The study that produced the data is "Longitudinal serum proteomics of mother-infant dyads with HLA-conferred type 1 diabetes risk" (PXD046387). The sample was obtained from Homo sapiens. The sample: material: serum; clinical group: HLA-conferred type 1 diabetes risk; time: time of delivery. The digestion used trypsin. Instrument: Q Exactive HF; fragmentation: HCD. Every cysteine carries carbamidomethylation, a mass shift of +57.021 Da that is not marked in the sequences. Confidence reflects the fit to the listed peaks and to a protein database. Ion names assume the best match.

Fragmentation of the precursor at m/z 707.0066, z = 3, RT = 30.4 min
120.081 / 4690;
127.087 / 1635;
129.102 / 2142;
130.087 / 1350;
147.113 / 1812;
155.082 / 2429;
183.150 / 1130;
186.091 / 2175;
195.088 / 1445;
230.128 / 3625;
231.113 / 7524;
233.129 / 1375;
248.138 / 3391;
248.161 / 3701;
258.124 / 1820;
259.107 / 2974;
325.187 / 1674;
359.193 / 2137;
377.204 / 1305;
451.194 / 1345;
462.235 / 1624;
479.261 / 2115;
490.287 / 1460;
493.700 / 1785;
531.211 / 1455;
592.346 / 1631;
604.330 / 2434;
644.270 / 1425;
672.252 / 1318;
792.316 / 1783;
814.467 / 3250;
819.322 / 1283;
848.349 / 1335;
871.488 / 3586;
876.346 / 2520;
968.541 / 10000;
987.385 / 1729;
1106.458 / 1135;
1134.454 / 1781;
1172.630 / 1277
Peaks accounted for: 120.081 -> F immonium, 127.087 -> GP-CO internal, 129.102 -> y1-H2O, 130.087 -> y1-NH3, 147.113 -> y1, 155.082 -> GP internal, 195.088 -> GH internal, 248.138 -> a2, 248.161 -> y2, 258.124 -> b2-H2O, 259.107 -> b2-NH3, 325.187 -> PLN internal, 359.193 -> y3-H2O, 377.204 -> y3, 479.261 -> PGPLN internal, 490.287 -> y4, 493.700 -> b9-H2O^2, 592.346 -> PGPLNI internal, 604.330 -> y5, 644.270 -> b12-H2O^2, 672.252 -> PYCGHG internal, 792.316 -> b7-H2O, 814.467 -> y7, 871.488 -> y8, 968.541 -> y9, 987.385 -> b9-NH3, 1134.454 -> b10-NH3, 1172.630 -> y11
Peptide: QFGPYCGHGFPGPLNIETK, confident
Modified residues: only the fixed ones | Chemical formula: C97H139N25O27S | Mass error: -0.6 ppm | Explained intensity: 72% | Cleavages seen: 9 of 18 | Species: Homo sapiens | Measured neutral mass: 2117.998 Da